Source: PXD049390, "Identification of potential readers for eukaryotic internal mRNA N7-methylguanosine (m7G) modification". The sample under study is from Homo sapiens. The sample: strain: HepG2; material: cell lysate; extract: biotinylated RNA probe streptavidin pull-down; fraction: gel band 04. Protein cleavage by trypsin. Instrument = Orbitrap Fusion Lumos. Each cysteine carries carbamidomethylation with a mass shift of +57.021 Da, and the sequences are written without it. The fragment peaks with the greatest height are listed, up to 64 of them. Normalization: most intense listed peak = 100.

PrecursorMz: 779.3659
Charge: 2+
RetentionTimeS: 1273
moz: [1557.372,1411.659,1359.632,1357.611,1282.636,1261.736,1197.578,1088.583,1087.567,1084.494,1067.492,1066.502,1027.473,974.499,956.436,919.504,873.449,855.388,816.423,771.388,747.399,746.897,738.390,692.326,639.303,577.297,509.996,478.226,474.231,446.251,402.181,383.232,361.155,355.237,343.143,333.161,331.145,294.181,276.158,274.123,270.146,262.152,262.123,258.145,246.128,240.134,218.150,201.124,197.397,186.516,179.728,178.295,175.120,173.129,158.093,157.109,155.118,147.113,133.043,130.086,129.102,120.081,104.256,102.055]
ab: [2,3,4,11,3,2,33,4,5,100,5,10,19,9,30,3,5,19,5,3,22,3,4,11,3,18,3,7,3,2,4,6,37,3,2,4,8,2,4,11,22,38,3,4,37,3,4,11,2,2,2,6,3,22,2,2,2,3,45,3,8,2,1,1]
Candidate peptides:
1. SLCIGATYDVTDSR (very high, 99%)
Modifications: only the fixed ones; Precursor error: +2.0 ppm; Matched intensity: 72%; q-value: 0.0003; Protein match: Pescadillo homolog (PES1, O00541); Location: 359-372; Organism: Homo sapiens; Residues the ladder does not order: S1-L2, T11-D12
Annotation: 175.120 y1, 262.152 y2, 478.226 y4, 577.297 y5, 692.326 y6, 855.388 y7, 956.436 y8, 1027.473 y9, 1084.494 y10, 1197.578 y11, 1357.611 y12, 201.124 b2, 361.155 b3, 157.109 y1-H2O, 158.093 y1-NH3, 343.143 b3-H2O, 173.129 a2, 333.161 a3, 246.128 internal-LC-CO, 274.123 internal-LC, 331.145 internal-CIG, 402.181 internal-CIGA, 133.043 Imm-C(cam)